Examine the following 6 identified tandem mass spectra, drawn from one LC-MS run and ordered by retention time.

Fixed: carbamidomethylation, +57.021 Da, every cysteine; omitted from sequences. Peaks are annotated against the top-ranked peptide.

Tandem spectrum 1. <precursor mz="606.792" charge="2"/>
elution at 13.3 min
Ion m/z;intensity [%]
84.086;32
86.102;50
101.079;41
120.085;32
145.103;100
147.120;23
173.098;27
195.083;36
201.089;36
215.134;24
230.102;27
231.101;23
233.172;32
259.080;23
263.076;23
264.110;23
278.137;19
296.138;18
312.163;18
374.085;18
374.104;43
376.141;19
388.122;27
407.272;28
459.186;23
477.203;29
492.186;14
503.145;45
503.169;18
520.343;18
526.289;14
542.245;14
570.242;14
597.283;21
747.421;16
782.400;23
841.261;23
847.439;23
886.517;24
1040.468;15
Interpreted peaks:
173.098: b_2
407.272: y_3
520.343: y_4
782.400: y_6
847.439: y_7-CH4SO
1040.468: y_8
Putative peptide: TAEEM(ox)DLFIK (90%)
Intensity explained: 12% | Order not shown by the fragments: T1-A2, M5-D6, F8-K10

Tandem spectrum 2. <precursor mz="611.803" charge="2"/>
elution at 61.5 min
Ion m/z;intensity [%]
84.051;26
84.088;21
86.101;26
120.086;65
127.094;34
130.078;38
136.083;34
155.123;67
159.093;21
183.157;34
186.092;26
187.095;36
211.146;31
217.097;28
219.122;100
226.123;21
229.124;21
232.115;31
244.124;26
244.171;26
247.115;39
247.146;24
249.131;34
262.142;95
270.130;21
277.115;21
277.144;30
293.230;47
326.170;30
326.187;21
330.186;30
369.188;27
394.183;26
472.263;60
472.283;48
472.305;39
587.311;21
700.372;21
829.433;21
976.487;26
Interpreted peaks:
219.122: a_2
244.124: y_2-H2O
247.115: b_2
262.142: y_2
326.170: int. IDP
330.186: b_3-CH4SO
394.183: b_3
472.283: y_4
587.311: y_5
829.433: y_7
976.487: y_8
Putative peptide: M(ox)VFEIDPIDK (99%)
Intensity explained: 33% | Order not shown by the fragments: M1-V2, E4-I5, P7-I8, D9-K10

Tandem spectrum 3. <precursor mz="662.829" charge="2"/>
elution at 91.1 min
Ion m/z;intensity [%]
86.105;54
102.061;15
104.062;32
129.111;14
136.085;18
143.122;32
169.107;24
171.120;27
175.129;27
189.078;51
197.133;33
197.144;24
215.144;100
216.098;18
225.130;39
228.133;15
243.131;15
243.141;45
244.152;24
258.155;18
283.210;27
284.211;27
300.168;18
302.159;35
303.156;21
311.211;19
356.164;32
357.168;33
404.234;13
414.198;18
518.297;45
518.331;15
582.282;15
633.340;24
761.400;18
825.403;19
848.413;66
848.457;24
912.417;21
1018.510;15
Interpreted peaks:
129.111: imm R
215.144: a_2
225.130: b_2-H2O
243.131: b_2
258.155: y_2-CH4SO
633.340: y_5-CH4SO
761.400: y_6-CH4SO
825.403: y_6
912.417: y_7
Putative peptide: ELGISQDFLM(ox)R (90%)
Intensity explained: 24% | Order not shown by the fragments: E1-L2, G3-I4, Q6-R11

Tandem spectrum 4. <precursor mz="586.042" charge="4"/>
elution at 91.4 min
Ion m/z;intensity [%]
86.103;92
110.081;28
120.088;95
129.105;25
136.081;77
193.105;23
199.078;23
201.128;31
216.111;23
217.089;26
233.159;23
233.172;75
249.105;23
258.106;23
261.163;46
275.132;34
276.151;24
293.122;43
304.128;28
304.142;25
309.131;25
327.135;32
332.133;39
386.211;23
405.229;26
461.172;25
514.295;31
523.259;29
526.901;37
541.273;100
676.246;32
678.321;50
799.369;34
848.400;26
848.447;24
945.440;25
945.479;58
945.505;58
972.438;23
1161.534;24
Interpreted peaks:
276.151: y_2
332.133: b_3-H2O
386.211: y_3-H2O
461.172: b_4-H2O
523.259: y_4-H2O
541.273: y_4
676.246: b_6-H2O
678.321: y_5
848.447: y_7
945.479: y_8
1161.534: y_10
Putative peptide: EGYESQIIFLDTPGLHHQEK (90%)
Intensity explained: 28% | Order not shown by the fragments: E1-L10, D11-T12, G14-L15, H17-Q18, E19-K20

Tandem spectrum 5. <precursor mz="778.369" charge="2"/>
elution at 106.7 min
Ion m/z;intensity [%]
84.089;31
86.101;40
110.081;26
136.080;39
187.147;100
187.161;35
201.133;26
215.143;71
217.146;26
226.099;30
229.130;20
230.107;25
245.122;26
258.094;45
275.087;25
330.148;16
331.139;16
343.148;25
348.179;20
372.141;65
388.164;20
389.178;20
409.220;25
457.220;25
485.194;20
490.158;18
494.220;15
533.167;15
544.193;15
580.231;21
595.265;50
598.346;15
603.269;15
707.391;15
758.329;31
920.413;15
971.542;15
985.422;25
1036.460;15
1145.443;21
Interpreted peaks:
187.147: a_2
215.143: b_2
245.122: y_2-NH3
388.164: int. CNL
409.220: y_3
595.265: y_5
758.329: y_6
Putative peptide: TLVPCNLYGEFDK (90%)
Intensity explained: 29% | Order not shown by the fragments: T1-L2, V3-L7, G9-E10, F11-K13

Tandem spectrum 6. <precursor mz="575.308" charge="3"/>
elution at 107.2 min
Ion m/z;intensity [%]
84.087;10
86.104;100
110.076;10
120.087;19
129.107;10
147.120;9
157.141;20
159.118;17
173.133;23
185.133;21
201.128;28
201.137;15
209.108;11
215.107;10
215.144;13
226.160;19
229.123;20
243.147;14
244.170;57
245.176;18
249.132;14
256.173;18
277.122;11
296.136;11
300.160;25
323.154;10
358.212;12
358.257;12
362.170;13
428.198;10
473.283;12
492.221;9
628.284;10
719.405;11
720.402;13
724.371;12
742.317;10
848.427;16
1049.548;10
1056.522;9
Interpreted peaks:
226.160: y_2-H2O
244.170: y_2
245.176: y_2 isotope
256.173: b_3
358.212: y_3
724.371: y_7
1056.522: y_10
Putative peptide: AALALDLANFSAHANPK (90%)
Intensity explained: 21% | Order not shown by the fragments: A1-L3, A4-L7, A8-F10, S11-A14, P16-K17

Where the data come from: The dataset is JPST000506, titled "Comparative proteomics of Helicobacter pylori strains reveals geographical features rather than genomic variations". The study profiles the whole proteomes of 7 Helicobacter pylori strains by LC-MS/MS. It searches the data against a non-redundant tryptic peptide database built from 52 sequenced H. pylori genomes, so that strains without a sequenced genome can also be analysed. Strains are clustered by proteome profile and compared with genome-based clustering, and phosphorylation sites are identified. Sample details: organism: Helicobacter pylori. Digestion of the proteins employed trypsin.